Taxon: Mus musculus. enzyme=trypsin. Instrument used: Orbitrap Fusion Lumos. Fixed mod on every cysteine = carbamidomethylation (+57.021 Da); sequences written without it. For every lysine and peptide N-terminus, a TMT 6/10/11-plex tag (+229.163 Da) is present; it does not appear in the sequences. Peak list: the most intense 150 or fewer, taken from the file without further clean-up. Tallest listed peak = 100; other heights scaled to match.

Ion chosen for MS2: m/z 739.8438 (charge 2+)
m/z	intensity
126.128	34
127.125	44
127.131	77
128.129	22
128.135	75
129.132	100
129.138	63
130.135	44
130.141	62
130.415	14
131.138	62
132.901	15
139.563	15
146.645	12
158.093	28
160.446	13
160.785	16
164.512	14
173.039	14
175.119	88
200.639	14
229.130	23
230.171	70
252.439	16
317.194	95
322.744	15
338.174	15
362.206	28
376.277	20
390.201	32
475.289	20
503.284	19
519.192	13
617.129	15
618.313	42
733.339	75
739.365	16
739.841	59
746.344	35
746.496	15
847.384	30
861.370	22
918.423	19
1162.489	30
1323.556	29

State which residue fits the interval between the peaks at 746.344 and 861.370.
Peak-to-peak difference 115.026; matches aspartate (D), residue mass 115.027.

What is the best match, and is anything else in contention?
CLDDNAEDAAR (confident, 99%)

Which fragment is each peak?
tag reporter at 129.132 | y3 at 317.194 | y1 at 175.119 | tag reporter at 127.131 | b4 at 733.339 | tag reporter at 128.135 | whole tag at 230.171 | tag reporter at 129.138 | tag reporter at 130.141 | tag reporter at 131.138 | p++ at 739.841 | tag reporter at 127.125 | tag reporter at 130.135 | b3 at 618.313 | y7 at 746.344 | tag reporter at 126.128 | b1 at 390.201 | b5 at 847.384 | b8 at 1162.489 | y1-NH3 at 158.093 | a1 at 362.206 | y2-NH3 at 229.130 | y8 at 861.370 | tag reporter at 128.129 | a2 at 475.289 | b2 at 503.284 | b6 at 918.423

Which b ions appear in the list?
b1, b2, b3, b4, b5, b6 and b8.

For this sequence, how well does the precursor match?
Theoretical m/z 739.8408; mass error +4.1 ppm.

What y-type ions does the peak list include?
y1, y3, y7 and y8.

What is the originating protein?
Cytochrome c oxidase assembly factor 6 homolog (Coa6, Q8BGD8), residues 22 to 32.